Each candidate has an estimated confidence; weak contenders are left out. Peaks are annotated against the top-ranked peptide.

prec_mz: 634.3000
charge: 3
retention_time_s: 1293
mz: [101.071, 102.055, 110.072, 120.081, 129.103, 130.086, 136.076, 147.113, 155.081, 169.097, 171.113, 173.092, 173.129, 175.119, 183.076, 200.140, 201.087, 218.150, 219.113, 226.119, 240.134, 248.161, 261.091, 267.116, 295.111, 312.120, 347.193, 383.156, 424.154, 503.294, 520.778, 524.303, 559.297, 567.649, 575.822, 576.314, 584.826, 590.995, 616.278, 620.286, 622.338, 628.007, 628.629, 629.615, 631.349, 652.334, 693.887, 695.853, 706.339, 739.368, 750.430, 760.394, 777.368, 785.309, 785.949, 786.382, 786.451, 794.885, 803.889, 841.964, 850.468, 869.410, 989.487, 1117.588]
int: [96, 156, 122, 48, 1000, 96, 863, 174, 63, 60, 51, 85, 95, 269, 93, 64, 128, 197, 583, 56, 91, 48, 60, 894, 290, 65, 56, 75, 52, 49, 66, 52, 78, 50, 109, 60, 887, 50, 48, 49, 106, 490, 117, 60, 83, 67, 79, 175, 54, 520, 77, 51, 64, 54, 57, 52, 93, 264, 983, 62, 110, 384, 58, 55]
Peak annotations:
imm(Q): 101.071
imm(E): 102.055
y1-H2O: 129.103
y1-NH3: 130.086
imm(Y): 136.076
y1: 147.113
int. EA-CO: 173.092
int. EA-H2O: 183.076
y2-H2O: 200.140
int. EA: 201.087
y2: 218.150
int. ME: 261.091
a2: 267.116
b2: 295.111
y3: 347.193
b3: 424.154
y9++: 559.297
y10++: 652.334
y11++: 695.853
y12++: 739.368
y13-H2O++: 794.885
y13++: 803.889
y14++: 869.410
y8: 989.487
y9: 1117.588
Suggested sequence: YMESSWKEQQKEEAK
Match confidence: 99%
Modifications: none
Formula: C82H125N21O29S
Monoisotopic mass: 1899.8673 Da
Precursor error: +5.7 ppm
Intensity explained: 60%
Backbone bonds with an ion: 10 of 14
Protein's organism: Homo sapiens
Order taken from the database: E8-E12

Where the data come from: Sample organism: Homo sapiens. Recorded for this sample: strain: K562; material: nuclear fraction; extract: total protein; method: nanoLC-MS/MS Q Exactive Plus, data-dependent. The digesting enzyme was trypsin. Fragment ions were generated by HCD.